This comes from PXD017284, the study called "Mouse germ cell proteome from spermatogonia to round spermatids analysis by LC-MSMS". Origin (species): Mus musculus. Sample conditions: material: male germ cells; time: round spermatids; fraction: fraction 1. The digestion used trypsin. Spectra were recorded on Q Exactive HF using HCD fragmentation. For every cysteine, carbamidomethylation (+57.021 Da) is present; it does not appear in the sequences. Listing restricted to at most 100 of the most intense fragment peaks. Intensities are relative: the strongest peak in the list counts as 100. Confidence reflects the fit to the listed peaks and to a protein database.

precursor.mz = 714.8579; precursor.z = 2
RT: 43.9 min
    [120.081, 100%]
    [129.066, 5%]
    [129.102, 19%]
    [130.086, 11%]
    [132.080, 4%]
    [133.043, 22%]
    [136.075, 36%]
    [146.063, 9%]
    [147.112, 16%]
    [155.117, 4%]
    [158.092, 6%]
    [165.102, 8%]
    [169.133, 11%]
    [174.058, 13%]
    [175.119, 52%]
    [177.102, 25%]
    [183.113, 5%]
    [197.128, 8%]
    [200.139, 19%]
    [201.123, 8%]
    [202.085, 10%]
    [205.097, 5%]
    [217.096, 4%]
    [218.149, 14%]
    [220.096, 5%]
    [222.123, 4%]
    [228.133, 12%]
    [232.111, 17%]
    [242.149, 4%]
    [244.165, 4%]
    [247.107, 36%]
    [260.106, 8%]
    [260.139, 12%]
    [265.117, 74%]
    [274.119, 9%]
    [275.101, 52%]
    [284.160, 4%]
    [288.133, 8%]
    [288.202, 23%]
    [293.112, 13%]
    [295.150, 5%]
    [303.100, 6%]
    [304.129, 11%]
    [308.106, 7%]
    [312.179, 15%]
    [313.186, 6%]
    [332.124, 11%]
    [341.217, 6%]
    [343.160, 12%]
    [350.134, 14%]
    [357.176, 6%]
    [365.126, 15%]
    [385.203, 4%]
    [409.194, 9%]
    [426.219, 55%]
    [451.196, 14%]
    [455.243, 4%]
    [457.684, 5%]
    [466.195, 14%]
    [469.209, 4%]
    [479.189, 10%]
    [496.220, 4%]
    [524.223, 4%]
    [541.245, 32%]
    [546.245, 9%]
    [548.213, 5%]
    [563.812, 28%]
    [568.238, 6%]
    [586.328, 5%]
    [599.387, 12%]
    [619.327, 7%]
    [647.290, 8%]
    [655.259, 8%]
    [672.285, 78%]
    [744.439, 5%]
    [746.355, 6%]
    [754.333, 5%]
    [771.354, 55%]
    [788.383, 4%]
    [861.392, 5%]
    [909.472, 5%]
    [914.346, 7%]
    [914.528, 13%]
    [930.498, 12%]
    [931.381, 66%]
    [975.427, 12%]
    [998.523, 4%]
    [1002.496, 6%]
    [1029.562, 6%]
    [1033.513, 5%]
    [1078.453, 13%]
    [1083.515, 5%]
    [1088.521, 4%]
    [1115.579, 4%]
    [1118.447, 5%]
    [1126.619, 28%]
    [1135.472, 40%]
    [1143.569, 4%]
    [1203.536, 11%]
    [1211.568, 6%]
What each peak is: 147.112 -> y1 +K, 218.149 -> y2 +A, 744.439 -> y6, 930.498 -> y8 +AD, 1029.562 -> y9 +V, 1126.619 -> y10 +P, 563.812 -> y10(2+), 174.058 -> b1 +[Acetyl]-M, 303.100 -> b2 +E, 1083.515 -> b9, 1211.568 -> b10 +Q, 129.102 -> y1-18, 130.086 -> y1-17, 200.139 -> y2-18, 201.123 -> y2-17, 619.327 -> y11-18(2+), 146.063 -> a1, 275.101 -> a2
Top candidate: [Acetyl]-MEPVADRELQAK
Assignment confidence: very strong
Also possible: none found
Modifications: acetylation on the N-terminus
Formula: C60H101N17O21S
Share of listed intensity explained: 18%
Backbone bonds with an ion: 8 of 11
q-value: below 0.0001
Protein: EF-hand calcium-binding domain-containing protein 10 (Efcab10, Q9D581)
Protein positions: 1-12
Neutral mass: 1427.701 Da
Likely also present: NIDINDVTPNCR, charge 2, m/z 715.83; its peaks: 175.119 -> y1, 228.133 -> b2, 343.160 -> b3, 546.245 -> y4, 647.290 -> y5, 746.355 -> y6, 861.392 -> y7, 975.427 -> y8, 1203.536 -> y10